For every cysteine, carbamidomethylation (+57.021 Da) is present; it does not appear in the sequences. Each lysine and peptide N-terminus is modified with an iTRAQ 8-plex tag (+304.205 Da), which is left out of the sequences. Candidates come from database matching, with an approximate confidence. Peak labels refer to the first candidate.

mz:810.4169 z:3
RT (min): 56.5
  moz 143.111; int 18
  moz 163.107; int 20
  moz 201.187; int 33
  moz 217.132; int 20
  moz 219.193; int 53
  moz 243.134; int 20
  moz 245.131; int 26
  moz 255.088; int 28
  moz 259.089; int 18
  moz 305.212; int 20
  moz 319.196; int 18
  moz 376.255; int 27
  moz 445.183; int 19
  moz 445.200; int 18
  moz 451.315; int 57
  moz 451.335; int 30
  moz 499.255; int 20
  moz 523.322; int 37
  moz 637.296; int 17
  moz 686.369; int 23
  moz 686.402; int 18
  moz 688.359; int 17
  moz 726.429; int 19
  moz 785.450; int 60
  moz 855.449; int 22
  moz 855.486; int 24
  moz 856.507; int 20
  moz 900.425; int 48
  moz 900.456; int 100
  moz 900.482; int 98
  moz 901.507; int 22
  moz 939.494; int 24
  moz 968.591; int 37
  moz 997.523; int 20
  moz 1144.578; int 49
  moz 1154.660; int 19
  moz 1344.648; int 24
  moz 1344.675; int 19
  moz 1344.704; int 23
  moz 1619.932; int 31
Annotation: [(217.132, "internal-PF-CO"), (243.134, "internal-LE"), (245.131, "internal-PF"), (305.212, "intact tag"), (376.255, "b1"), (451.315, "y1"), (523.322, "b2"), (686.369, "b3"), (726.429, "y3"), (785.450, "b4"), (855.486, "y4"), (900.482, "b5"), (968.591, "y5"), (997.523, "b6"), (1144.578, "b7"), (1154.660, "y7"), (1344.648, "b9-H2O")]
Top candidate: AFYVDPFMSVLEFQK
Reliability: 99%
Modified residues: only the fixed ones | Formula: C102[13C]14H173N23[15N]2O29S | Calculated mass: 2428.2962 Da | Explained intensity: 48% | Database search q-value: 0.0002 | Protein match: O-methyltransferase domain-containing protein (Ahy_B10g104423, A0A444X5Q8) | Residues: 373-387 | Organism: Arachis hypogaea | Neutral mass: 2428.229 Da

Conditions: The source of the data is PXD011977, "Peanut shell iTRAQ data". Species: Arachis hypogaea. Recorded for this sample: run type: fraction series; material: shell; extract: high-pH reversed-phase peptide fraction; itraq channels: mixed treatment conditions. Protein cleavage by trypsin. These spectra were measured on TripleTOF 5600.